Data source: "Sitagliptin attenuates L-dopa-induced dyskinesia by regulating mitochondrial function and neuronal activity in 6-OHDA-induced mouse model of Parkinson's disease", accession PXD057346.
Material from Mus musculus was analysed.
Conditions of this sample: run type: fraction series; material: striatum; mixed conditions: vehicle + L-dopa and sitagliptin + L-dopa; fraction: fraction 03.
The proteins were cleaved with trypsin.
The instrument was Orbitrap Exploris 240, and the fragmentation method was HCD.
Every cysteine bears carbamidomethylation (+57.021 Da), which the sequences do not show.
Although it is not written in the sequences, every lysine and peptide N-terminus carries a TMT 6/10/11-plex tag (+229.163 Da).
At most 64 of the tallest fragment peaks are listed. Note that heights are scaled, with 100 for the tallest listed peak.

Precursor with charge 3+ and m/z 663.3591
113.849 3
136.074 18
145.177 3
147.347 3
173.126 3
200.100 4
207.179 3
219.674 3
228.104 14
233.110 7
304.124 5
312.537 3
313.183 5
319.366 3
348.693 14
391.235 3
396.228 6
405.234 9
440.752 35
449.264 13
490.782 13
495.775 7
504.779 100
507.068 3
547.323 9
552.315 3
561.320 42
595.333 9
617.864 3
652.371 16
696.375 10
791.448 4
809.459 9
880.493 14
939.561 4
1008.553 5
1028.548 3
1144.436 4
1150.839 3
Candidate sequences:
* DIHTLAQLISAYSLVD (prob. 99%)
Molecular formula: C87[13C]4H147N20[15N]O28
Mass error: -13.8 ppm
Cleavages seen: 8 of 15
Species: Mus musculus
Measured neutral mass: 1987.055 Da
Fragment matches:
m/z 233.110: y2
m/z 595.333: b3
m/z 696.375: b4
m/z 348.693: b4²⁺
m/z 809.459: b5
m/z 405.234: b5²⁺
m/z 880.493: b6
m/z 440.752: b6²⁺
m/z 1008.553: b7
m/z 504.779: b7²⁺
m/z 561.320: b8²⁺
m/z 617.864: b9²⁺
m/z 791.448: b5-H2O
m/z 396.228: b5-H2O²⁺
m/z 495.775: b7-H2O²⁺
m/z 552.315: b8-H2O²⁺
m/z 652.371: b10-H2O²⁺
m/z 200.100: internal AQ
m/z 313.183: internal LAQ
m/z 136.074: immonium Y